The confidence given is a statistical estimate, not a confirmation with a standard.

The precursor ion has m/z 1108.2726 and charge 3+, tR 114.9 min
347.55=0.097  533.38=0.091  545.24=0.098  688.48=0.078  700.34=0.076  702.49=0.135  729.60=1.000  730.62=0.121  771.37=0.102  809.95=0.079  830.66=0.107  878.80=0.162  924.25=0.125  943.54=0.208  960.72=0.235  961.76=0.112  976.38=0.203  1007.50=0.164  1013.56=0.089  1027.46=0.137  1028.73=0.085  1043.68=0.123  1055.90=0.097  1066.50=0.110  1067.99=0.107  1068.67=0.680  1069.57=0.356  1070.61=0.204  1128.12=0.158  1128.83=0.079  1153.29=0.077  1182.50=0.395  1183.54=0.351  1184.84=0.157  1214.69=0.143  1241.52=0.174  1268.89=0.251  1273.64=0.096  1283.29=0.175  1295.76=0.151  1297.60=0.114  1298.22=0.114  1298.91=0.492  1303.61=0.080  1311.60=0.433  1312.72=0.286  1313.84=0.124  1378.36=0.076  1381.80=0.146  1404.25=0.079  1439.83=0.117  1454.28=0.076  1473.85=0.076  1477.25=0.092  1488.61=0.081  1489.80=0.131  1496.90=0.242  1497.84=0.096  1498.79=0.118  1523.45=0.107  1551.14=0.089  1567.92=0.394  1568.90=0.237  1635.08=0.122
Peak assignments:
y7+: 729.60
y10+ +PEI: 1068.67
y13+ +GAD: 1311.60
y17++: 878.80
y21++: 1055.90
y24++ +PGV: 1182.50
y29++: 1477.25
b9+: 960.72
b15+: 1496.90
b16+ +A: 1567.92
b23++: 1128.12
b25++ +PE: 1241.52
b26++ +I: 1297.60
b9-NH3+: 943.54
b13-NH3+: 1295.76
b19-H2O++: 924.25
y7+ iso1: 730.62
b9+ iso1: 961.76
y10+ iso1: 1069.57
b15+ iso1: 1497.84
b16+ iso1: 1568.90
Peptide call: AVTVFNSQLPGVVLAAPSLFGADPEIPDAVLSK (90%)
Formula: C153H244N36O46; Calculated mass: 3321.7860 Da; Intensity explained: 49%; Bond coverage: 9 of 32; Precursor neutral mass: 3321.796 Da

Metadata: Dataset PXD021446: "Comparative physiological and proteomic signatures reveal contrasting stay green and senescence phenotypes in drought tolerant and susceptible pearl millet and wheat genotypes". The study covers Triticum aestivum and [Pennisetum] glaucum subsp. monodii. Recorded for this sample: extract: total protein, SDS-PAGE pre-fractionated, in-gel tryptic digest. The digesting enzyme was trypsin. Spectra were recorded on LTQ Orbitrap Elite using CID fragmentation. Low-resolution MS/MS; allow 0.5 m/z on fragment masses.